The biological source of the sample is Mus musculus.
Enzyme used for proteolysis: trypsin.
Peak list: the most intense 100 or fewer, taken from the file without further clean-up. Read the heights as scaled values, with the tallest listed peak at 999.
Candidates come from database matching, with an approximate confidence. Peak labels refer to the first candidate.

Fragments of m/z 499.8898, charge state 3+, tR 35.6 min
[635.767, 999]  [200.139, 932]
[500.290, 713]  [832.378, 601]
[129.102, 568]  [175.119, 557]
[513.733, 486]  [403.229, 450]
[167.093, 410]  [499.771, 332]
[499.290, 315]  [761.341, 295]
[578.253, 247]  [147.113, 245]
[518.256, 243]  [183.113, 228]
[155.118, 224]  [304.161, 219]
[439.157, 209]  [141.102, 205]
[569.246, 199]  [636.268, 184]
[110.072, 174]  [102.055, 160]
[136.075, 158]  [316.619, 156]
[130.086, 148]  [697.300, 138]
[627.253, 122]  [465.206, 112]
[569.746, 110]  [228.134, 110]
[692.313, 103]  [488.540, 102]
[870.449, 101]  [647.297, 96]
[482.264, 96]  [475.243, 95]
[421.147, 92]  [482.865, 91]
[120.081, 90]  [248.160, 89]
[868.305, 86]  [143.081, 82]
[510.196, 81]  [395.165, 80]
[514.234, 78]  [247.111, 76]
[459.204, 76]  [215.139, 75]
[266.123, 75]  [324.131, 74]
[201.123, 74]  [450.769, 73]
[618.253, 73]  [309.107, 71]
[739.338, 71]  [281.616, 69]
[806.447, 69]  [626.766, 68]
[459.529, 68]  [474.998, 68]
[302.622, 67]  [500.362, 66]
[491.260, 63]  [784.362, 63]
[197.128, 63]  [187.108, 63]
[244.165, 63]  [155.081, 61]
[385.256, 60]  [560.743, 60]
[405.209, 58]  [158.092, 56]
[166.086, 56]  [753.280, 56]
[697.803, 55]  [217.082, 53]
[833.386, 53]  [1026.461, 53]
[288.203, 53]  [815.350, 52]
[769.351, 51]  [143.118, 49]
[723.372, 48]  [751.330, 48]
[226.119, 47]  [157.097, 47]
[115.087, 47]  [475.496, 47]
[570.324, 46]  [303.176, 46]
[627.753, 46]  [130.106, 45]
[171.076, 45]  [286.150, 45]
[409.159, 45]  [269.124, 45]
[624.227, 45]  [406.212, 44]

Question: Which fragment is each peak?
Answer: Imm-E 102.055; Imm-H 110.072; y1-17 158.092; y1 175.119; a2 200.139; b2 228.134; H(+57.02)A internal 266.123; y2-18 286.150; y2 304.161; EH(+57.02) internal 324.131; EH(+57.02)A internal 395.165; y3 403.229; DEH(+57.02)-18 internal 421.147; DEH(+57.02) internal 439.157; DEH(+57.02)A internal 510.196; y8^2 513.733; y8^2 13C 514.234; y4 518.256; y9-18^2 569.246; y9-18^2 13C 569.746; y9^2 578.253; y10-18^2 626.766; y10-17^2 627.253; y10-17^2 13C 627.753; y10^2 635.767; y10^2 13C 636.268; y5 647.297; y11^2 692.313; y6 761.341; y7-17 815.350; y7 832.378; y7 13C 833.386; y8 1026.461

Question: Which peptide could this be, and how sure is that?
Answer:
1. NIDEH(+57.02)ANEDVER - highly likely, 90%